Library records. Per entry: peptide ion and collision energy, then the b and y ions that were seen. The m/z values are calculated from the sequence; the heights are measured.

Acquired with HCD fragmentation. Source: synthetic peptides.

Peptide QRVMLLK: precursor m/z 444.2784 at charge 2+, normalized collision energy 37
147.113=59 y1; 258.142=5 b4(2+); 260.197=17 y2; 285.167=14 b2; 384.235=28 b3;
515.276=84 b4; 603.390=2 y5; 628.360=100 b5; 741.444=19 b6

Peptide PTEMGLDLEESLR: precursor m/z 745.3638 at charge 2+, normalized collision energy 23
175.119=13 y1; 199.108=49 b2; 288.203=5 y2; 328.150=60 b3; 375.235=17 y3;
459.191=49 b4; 504.278=23 y4; 516.212=16 b5; 581.792=6 y10(2+); 629.296=36 b6;
633.320=30 y5; 646.314=15 y11(2+); 696.837=15 y12(2+); 744.323=34 b7; 746.404=52 y6;
857.407=9 b8; 861.431=80 y7; 974.515=32 y8; 986.450=10 b9; 1031.537=100 y9;
1115.493=7 b10; 1162.577=56 y10; 1202.525=2 b11; 1291.620=52 y11; 1315.609=2 b12;
1392.667=18 y12

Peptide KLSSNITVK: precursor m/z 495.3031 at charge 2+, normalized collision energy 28
147.113=35 y1; 242.186=23 b2; 246.181=6 y2; 322.192=1 b6(2+); 329.218=1 b3;
331.198=99 y6(2+); 347.229=5 y3; 372.716=2 b7(2+); 374.714=1 y7(2+); 422.250=1 b8(2+);
431.256=1 y8(2+); 460.313=1 y4; 530.293=1 b5; 574.356=1 y5; 643.377=3 b6;
661.388=2 y6; 744.425=3 b7; 748.420=100 y7; 843.493=12 b8; 861.504=50 y8

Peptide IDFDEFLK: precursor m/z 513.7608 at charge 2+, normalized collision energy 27
147.113=5 y1; 229.118=40 b2; 260.197=4 y2; 376.187=1 b3; 399.705=4 y6(2+);
407.265=4 y3; 457.219=1 y7(2+); 491.214=1 b4; 536.308=9 y4; 620.256=1 b5;
651.335=15 y5; 767.325=3 b6; 798.403=87 y6; 880.409=1 b7; 913.430=100 y7

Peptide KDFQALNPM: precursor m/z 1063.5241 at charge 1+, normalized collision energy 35
150.058=2 y1; 244.129=39 b2; 247.111=44 y2; 361.154=8 y3; 391.198=9 b3;
474.238=5 y4; 519.256=24 b4; 545.275=10 y5; 590.293=55 b5; 703.377=100 b6;
817.420=54 b7; 914.473=5 b8

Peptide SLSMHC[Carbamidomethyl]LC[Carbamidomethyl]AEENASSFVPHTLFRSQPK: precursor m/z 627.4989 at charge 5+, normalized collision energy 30
147.113=3 y1; 201.123=13 b2; 244.166=11 y2; 404.228=4 y10(3+); 556.255=2 b5;
557.312=13 y9(2+); 605.838=100 y10(2+); 655.372=11 y11(2+); 716.786=3 b12(2+); 728.907=10 y12(2+);
762.426=4 y6; 772.423=24 y13(2+); 815.939=36 y14(2+); 829.370=8 b7; 851.457=3 y15(2+);
908.479=10 y16(2+); 973.000=4 y17(2+); 976.557=13 y8; 989.400=8 b8; 1060.437=3 b9;
1210.669=18 y10